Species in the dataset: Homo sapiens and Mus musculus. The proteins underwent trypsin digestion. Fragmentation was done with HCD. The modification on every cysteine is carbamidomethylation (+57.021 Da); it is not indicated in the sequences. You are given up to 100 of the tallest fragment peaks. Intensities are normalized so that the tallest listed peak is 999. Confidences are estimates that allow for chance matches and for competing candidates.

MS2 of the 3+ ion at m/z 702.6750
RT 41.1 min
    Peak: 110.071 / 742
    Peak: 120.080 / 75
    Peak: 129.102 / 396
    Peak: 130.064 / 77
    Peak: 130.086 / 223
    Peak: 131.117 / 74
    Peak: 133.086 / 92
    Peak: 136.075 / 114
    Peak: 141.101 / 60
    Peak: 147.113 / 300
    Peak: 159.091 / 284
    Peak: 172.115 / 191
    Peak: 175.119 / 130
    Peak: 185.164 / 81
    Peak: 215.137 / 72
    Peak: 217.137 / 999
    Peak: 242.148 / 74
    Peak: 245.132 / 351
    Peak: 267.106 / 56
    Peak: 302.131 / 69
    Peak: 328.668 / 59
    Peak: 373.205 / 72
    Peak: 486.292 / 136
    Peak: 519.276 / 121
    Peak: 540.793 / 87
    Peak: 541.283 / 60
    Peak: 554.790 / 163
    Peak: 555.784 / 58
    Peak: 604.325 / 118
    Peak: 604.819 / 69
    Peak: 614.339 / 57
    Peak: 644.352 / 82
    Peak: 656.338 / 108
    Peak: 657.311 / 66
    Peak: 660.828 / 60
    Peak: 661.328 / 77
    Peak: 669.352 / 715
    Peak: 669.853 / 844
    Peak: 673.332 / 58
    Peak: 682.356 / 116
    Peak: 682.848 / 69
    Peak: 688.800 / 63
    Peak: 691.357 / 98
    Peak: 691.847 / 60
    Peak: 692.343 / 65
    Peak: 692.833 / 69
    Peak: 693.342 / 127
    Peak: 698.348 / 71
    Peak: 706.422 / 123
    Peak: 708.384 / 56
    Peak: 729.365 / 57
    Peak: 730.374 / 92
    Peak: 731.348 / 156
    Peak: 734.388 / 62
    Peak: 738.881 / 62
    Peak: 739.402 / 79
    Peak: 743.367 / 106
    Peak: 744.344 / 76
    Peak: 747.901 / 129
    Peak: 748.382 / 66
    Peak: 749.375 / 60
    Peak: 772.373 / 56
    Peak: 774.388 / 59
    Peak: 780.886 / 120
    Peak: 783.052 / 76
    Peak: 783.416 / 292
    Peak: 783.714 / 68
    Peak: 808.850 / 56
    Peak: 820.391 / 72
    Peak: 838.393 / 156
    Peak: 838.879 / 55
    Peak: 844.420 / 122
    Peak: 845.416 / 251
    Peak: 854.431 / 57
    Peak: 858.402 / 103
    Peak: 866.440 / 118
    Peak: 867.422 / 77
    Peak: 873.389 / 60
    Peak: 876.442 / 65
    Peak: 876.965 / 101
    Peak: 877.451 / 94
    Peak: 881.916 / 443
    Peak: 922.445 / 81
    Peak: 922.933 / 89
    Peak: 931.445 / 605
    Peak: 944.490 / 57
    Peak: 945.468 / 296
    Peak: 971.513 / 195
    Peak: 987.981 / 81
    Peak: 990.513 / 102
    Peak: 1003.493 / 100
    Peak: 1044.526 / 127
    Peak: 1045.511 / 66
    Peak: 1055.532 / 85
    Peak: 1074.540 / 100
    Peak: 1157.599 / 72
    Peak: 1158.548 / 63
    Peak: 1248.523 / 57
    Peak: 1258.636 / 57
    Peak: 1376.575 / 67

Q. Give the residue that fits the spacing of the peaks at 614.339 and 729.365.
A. The gap is 115.026, which matches aspartate (D), residue mass 115.027.

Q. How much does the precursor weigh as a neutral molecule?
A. 2105.003 Da, found by subtracting 1.00728 from the m/z and multiplying the difference by 3.

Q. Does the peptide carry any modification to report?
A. No, nothing to report.

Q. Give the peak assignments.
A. 147.113 y1 +K, 486.292 y4 +PLE, 614.339 y5 +Q, 729.365 y6 +D, 866.440 y7 +H, 1003.493 y8 +H, 1074.540 y9 +A, 731.348 y12++ +MQQ, 780.886 y13++ +V, 838.393 y14++ +D, 881.916 y15++ +S, 931.445 y16++ +V, 987.981 y17++ +I, 245.132 b2 +MI, 129.102 y1-H2O, 130.086 y1-NH3, 657.311 y11-NH3++, 772.373 y13-NH3++, 873.389 y15-NH3++, 922.445 y16-H2O++, 922.933 y16-NH3++, 217.137 a2, 110.071 immonium H

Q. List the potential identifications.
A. MIVSDVMQQAHHDQPLEK - very strong, 99%
Likely also present: IQDAHRLHHVSSLAWLDEHTLVTTSHDASVK (5+), giving 242.148 b2, 519.276 y5, 656.338 y6, 743.367 y7, 844.420 y8, 945.468 y9, 971.513 b8, 1044.526 y10